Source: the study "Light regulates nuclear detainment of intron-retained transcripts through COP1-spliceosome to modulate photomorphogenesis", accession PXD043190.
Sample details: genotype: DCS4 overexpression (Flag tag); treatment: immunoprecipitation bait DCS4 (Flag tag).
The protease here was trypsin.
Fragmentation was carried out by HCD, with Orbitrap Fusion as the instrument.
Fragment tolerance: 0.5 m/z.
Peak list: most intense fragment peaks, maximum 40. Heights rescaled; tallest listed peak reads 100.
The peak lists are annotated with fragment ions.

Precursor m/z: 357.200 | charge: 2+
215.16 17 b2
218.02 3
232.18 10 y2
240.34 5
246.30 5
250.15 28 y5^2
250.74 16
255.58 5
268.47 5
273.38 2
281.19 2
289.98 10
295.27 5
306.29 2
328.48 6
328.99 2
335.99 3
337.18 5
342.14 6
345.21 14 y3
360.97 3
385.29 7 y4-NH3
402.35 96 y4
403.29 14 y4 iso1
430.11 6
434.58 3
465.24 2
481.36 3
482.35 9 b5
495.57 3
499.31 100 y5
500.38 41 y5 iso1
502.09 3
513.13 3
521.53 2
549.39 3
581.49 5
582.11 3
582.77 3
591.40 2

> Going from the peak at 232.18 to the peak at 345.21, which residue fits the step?
A difference of 113.03 is observed; it matches leucine or isoleucine (L/I), residue mass 113.08.

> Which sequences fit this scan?
VDPGIGR (99%)

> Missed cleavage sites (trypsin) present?
No missed sites.

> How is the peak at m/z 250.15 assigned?
Peak at m/z 250.15, assigned y5^2: the last 5 residues (PGIGR), charge 2+.